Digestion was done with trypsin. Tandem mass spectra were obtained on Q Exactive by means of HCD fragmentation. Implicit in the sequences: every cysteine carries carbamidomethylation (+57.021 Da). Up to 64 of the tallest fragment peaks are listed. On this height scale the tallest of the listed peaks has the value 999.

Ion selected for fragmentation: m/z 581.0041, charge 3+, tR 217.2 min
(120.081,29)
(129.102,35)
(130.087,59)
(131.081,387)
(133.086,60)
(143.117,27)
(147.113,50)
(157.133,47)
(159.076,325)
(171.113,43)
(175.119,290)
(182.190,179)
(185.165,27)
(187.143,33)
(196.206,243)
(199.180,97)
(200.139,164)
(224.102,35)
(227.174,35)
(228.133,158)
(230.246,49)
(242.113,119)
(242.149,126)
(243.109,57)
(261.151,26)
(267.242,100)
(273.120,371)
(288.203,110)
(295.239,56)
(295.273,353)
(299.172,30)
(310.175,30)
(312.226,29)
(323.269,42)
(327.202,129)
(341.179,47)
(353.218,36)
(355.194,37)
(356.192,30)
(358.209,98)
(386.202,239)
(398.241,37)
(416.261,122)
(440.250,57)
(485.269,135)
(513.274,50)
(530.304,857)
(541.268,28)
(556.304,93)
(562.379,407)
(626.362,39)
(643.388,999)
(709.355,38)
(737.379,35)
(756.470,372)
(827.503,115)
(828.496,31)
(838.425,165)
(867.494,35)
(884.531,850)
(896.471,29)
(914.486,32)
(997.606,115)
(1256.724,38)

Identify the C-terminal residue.
R (arginine).

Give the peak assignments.
| m/z | ion |
|---|---|
| 175.119 | y1 +R |
| 288.203 | y2 +L |
| 416.261 | y3 +Q |
| 530.304 | y4 +N |
| 643.388 | y5 +L |
| 756.470 | y6 +I |
| 827.503 | y7 +A |
| 884.531 | y8 +G |
| 997.606 | y9 +L |
| 1256.724 | y12 +AST |
| 159.076 | b2 +SA |
| 273.120 | b3 +N |
| 386.202 | b4 +L |
| 485.269 | b5 +V |
| 556.304 | b6 +A |
| 914.486 | b10 |
| 513.274 | y4-NH3 |
| 626.362 | y5-NH3 |
| 867.494 | y8-NH3 |
| 896.471 | b10-H2O |
| 131.081 | a2 |
| 358.209 | a4 |
| 143.117 | int(VA-CO) |
| 171.113 | int(VA) |
| 199.180 | int(IL-CO) |
| 200.139 | int(NL-CO) |
| 227.174 | int(IL) |
| 228.133 | int(NL) |
| 242.149 | int(QL) |
| 243.109 | int(NQ) |
| 299.172 | int(ANL) |
| 327.202 | int(NLV) |
| 356.192 | int(LNQ) |
| 398.241 | int(ANLV) |

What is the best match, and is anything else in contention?
1. SANLVASTLGAILNQLR | very strong, 99%

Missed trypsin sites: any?
There are none.

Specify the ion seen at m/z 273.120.
Peak at m/z 273.120, assigned b3: the first 3 residues (SAN), charge 1+.